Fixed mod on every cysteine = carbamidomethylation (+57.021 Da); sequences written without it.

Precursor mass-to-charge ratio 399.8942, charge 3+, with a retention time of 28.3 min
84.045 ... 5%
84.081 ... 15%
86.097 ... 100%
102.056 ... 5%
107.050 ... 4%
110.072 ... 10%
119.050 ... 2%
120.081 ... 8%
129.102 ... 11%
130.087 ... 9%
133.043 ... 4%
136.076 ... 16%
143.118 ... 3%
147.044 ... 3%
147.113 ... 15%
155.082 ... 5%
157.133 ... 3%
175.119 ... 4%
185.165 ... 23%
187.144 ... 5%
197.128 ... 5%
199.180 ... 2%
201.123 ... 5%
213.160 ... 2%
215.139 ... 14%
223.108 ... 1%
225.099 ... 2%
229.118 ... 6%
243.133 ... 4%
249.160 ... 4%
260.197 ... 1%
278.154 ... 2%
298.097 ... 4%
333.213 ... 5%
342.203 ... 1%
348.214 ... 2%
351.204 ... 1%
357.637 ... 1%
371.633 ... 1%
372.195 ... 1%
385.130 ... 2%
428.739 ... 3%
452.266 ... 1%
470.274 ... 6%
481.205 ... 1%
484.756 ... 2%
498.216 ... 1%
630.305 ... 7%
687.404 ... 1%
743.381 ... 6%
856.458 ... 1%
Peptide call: LVELLCHSVK - very strong, 99%
Modifications: only the fixed ones
Calculated monoisotopic mass: 1196.6587 Da
Bonds covered: 7 of 9
Residues the ladder does not order: L1-V2, S8-V9
Assignments: 84.045 (imm(E-H2O)), 84.081 (imm(K-NH3)), 86.097 (imm(L/I)), 102.056 (imm(E)), 110.072 (imm(H)), 129.102 (y_1-H2O), 130.087 (y_1-NH3), 133.043 (imm(C(cam))), 147.113 (y_1), 185.165 (a_2), 201.123 (internal VE-CO), 213.160 (b_2), 215.139 (internal EL-CO), 225.099 (internal HS), 229.118 (internal VE), 243.133 (internal EL), 298.097 (internal CH), 333.213 (y_3), 342.203 (b_3), 372.195 (y_6^2+), 385.130 (internal CHS), 428.739 (y_7^2+), 452.266 (y_4-H2O), 470.274 (y_4), 484.756 (y_8-NH3^2+), 498.216 (internal LCHS), 630.305 (y_5), 743.381 (y_6), 856.458 (y_7)

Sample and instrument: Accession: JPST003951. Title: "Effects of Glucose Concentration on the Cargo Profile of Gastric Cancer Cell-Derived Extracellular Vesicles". The origin of the sample is Mus musculus. The study asks how glucose availability shapes the cargo of extracellular vesicles released by gastric cancer cells. GAN-KP mouse gastric cancer cells were cultured in normal glucose, high glucose or long-term high glucose (a model of chronic diabetes), and EVs from the conditioned media were profiled by proteomics and transcriptomics. The sample: strain: GAN-KP gastric cancer cells; material: extracellular vesicles from conditioned medium. Protease: trypsin. Measured on Q Exactive.